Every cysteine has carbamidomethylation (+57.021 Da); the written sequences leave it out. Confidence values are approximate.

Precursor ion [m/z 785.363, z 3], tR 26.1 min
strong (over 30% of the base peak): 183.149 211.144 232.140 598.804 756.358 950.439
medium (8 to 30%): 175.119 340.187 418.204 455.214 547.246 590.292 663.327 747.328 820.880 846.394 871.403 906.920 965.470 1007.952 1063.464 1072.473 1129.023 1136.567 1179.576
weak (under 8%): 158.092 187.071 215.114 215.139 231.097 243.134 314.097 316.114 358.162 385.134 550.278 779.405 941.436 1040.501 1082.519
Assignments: 175.119: y1 +R, 232.140: y2 +G, 418.204: y4 +GE, 547.246: y5 +E, 747.328: y7 +AE, 846.394: y8 +V, 550.278: y10^2+ +PR, 598.804: y11^2+ +P, 663.327: y12^2+ +E, 756.358: y14^2+ +GE, 820.880: y15^2+ +E, 871.403: y16^2+ +T, 906.920: y17^2+ +A, 950.439: y18^2+ +S, 1007.952: y19^2+ +D, 1072.473: y20^2+ +E, 1129.023: y21^2+ +L, 211.144: b2 +PL, 340.187: b3 +E, 455.214: b4 +D, 158.092: y1-17, 215.114: y2-17, 1082.519: y10-17, 1179.576: y11-17, 590.292: y11-17^2+, 941.436: y18-18^2+, 1063.464: y20-18^2+, 183.149: a2, 187.071: internal EG, 215.139: internal LE-28, 231.097: internal TE, 243.134: internal LE, 316.114: internal EGE, 358.162: internal LED
Assignment: PLEDSATEGEEPPRVAEEGEGR
ID confidence: 0.99
Modified residues: none
Elemental formula: C96H152N28O41
Monoisotopic mass: 2353.0670 Da
Bond coverage: 17 of 21
Precursor neutral mass: 2353.067 Da

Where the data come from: The sample: run type: standard. How were the ions fragmented? By HCD. The peptides are synthetic standards.